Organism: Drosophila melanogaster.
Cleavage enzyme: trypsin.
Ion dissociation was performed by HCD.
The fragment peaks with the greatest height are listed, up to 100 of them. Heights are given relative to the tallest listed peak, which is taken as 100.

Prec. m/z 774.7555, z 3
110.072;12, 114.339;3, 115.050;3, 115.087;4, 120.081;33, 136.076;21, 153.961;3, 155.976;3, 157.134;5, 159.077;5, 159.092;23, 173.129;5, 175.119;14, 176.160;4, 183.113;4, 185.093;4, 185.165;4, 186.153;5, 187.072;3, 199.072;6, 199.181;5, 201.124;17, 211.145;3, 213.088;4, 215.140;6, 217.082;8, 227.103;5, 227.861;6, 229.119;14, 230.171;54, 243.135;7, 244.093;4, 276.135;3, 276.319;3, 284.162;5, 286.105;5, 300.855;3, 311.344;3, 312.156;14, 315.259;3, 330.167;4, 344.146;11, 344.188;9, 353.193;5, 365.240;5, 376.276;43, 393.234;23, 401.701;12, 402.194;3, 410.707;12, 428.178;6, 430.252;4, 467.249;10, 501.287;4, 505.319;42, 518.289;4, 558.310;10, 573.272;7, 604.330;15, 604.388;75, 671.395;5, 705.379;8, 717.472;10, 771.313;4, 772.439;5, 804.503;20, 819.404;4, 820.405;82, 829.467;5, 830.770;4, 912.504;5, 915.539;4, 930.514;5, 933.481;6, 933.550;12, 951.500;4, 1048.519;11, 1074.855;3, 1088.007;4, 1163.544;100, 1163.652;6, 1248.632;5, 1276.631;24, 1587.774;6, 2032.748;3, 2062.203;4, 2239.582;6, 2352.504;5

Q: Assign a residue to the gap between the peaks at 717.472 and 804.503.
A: The two peaks differ by 87.031; this matches serine (S), residue mass 87.032.

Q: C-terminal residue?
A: Lysine [K].

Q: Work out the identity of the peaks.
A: 376.28 y1 +K(+229.16) | 505.32 y2 +E | 604.39 y3 +V | 717.47 y4 +I | 804.50 y5 +S | 933.55 y6 +E | 393.23 b1 +(+229.16)-Y | 604.33 b3 +PN | 705.38 b4 +T | 820.41 b5 +D | 933.48 b6 +I | 1048.52 b7 +D | 1163.54 b8 +D | 1276.63 b9 +L | 915.54 y6-H2O | 1587.77 b12-H2O | 365.24 a1 | 1248.63 a9 | 173.13 internal-SI-CO | 183.11 internal-SI-H2O | 199.07 internal-TD-H2O | 201.12 internal-SI | 215.14 internal-LE-CO | 217.08 internal-TD | 229.12 internal-DI | 243.14 internal-LE | 312.16 internal-TDI-H2O | 330.17 internal-TDI | 344.15 internal-DID | 428.18 internal-PNTD | 136.08 Y immonium | 230.17 whole tag

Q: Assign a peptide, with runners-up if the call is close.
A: (+229.16)-YPNTDIDDLLESIVEK(+229.16)
Conf.: 0.99
Alternative assignments: none found

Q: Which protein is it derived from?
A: Dipeptidyl peptidase 3 (DppIII, Q9VHR8), residues 760 to 775; number of other genes with the same peptide: 1.